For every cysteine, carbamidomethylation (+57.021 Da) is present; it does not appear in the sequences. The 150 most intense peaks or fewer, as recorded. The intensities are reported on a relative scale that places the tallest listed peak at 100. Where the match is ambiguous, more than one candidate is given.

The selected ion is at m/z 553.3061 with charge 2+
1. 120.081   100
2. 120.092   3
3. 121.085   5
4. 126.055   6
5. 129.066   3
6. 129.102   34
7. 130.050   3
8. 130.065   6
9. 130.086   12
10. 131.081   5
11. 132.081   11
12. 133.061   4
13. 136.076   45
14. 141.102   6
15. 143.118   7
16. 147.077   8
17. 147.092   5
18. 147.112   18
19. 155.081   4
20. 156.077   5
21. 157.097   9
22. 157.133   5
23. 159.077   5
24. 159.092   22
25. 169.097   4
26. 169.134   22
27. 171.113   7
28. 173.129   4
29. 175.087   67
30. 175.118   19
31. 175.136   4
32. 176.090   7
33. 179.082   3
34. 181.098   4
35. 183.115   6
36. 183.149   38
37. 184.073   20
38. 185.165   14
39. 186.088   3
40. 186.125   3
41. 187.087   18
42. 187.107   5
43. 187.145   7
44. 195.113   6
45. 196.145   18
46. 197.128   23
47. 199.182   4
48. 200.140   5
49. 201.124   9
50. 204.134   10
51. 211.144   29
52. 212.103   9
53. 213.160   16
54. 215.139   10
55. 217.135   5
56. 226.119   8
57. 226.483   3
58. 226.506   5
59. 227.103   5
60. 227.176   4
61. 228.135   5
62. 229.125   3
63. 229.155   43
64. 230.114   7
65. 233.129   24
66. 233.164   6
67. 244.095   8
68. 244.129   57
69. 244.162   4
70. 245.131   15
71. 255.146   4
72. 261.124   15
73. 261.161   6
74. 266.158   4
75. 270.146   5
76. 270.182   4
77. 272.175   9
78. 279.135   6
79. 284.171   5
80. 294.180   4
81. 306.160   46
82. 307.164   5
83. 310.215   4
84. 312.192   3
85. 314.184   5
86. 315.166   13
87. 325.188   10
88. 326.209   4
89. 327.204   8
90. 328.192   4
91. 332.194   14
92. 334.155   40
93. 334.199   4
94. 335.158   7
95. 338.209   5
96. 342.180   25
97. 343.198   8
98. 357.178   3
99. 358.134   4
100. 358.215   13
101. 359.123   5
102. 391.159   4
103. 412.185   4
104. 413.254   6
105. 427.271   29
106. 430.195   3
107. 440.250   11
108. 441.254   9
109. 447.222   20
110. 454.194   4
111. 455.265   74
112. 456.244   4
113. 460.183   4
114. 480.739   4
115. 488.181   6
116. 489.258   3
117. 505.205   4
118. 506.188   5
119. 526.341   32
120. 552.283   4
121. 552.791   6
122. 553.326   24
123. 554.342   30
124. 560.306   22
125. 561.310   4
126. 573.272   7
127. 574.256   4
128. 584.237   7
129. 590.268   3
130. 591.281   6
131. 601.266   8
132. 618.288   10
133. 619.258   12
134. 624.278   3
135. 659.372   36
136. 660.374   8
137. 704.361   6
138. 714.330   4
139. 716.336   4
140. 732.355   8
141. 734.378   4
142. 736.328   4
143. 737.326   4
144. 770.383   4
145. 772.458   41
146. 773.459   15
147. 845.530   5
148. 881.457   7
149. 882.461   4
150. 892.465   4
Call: FWIVLDQGK
Assignment confidence: secure, 99%
Mods: none
Precursor error: +0.8 ppm
Intensity explained: 28%
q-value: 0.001
Precursor neutral mass: 1104.598 Da
Order not shown by the fragments: F1-W2
Peak identities: 120.081 -> imm(F) | 306.160 -> a2 | 772.458 -> y7 | 334.155 -> b2 | 659.372 -> y6 | 129.102 -> y1-H2O | 560.306 -> y5 | 159.092 -> imm(W) | 447.222 -> y4 | 147.112 -> y1 | 773.459 -> y7+i | 332.194 -> y3 | 315.166 -> y3-NH3 | 130.086 -> y1-NH3 | 204.134 -> y2 | 660.374 -> y6+i | 335.158 -> b2+i | 314.184 -> y3-H2O | 121.085 -> imm(F)+i | 187.107 -> y2-NH3 | 307.164 -> a2+i | 561.310 -> y5+i | 456.244 -> int. VLDQ | 357.178 -> int. LDQ | 430.195 -> y4-NH3 | 186.125 -> y2-H2O

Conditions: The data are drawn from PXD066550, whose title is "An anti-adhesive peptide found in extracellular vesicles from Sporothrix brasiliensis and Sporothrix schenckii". Species sampled: Sporothrix sp. The protein sample was treated with trypsin for digestion. The instrument in this experiment was Orbitrap Exploris 480; ions were fragmented by HCD.